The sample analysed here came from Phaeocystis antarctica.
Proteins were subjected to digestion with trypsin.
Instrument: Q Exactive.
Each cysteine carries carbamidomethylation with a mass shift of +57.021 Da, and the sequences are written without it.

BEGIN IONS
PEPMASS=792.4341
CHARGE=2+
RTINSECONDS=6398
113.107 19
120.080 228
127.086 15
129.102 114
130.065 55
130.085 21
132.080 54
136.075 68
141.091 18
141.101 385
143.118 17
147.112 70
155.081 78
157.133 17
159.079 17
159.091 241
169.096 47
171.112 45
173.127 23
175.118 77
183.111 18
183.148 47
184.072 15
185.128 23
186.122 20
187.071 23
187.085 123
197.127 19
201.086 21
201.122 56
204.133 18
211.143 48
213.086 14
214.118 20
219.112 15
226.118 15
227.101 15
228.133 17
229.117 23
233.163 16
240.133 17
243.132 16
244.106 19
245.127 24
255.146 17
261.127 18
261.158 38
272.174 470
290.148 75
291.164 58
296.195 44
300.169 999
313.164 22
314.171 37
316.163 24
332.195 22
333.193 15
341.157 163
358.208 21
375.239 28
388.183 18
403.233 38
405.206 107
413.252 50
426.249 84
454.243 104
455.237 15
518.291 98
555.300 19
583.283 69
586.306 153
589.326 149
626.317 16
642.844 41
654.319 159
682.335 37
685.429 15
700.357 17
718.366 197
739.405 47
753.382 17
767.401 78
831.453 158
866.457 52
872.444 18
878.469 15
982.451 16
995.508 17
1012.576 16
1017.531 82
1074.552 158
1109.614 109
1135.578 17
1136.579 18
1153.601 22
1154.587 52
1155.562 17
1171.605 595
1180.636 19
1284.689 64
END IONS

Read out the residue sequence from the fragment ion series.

The precursor m/z of 792.4341 at charge 2+ translates to a neutral mass of 1582.854 Da.

We read the y series from the C-terminus, starting from water plus a proton (19.018):
y1 147.112: +128.094 = K
y2 204.133: +57.021 = G
y3 291.164: +87.031 = S
y4 405.206: +114.042 = N
y5 518.291: +113.085 = L/I
y6 589.326: +71.035 = A
y7 718.366: +129.040 = E
y8 831.453: +113.087 = L/I
y9 1017.531: +186.078 = W
y10 1074.552: +57.021 = G
y11 1171.605: +97.053 = P
y12 1284.689: +113.084 = L/I
Remainder from the last y ion to MH+: 299.17 = tentatively L/I + W, order unknown

From a start of one proton (1.007), the b ions read from the N-terminal end:
b2 300.169: +299.162 = tentatively L/I + W, order unknown
b3 413.252: +113.083 = L/I

What the steps support is [gap 299.162]LPGWLEALNSGK; they leave the rest open. Any L could be I.

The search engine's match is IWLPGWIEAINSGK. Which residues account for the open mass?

IW accounts for the 299.162 gap (calc. 299.163).
The whole peptide comes to 1582.851 Da, against 1582.854 measured.

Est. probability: 99%
Fragment assignments: y1 147.112, y2 204.133, y3 291.164, y4 405.206, y5 518.291, y6 589.326, y7 718.366, y8 831.453, y9 1017.531, y10 1074.552, y11 1171.605, y11(2+) 586.306, y12 1284.689, y12(2+) 642.844, b2 300.169, b3 413.252, y1-H2O 129.102, y1-NH3 130.085, y2-H2O 186.122, y4-NH3 388.183, y7-H2O 700.357, y11-H2O 1153.601, y11-NH3 1154.587, a2 272.174, internal-PG-CO 127.086, internal-PG 155.081, internal-AI-CO 157.133, internal-LP-CO 183.148, internal-AI 185.128, internal-EA 201.086, internal-LP 211.143, internal-IN 228.133, internal-IE 243.132, internal-GW 244.106, internal-IEA 314.171, internal-PGW 341.157, internal-WLPG 454.243, internal-PGWIE 583.283, internal-PGWIEA 654.319, immonium W 159.091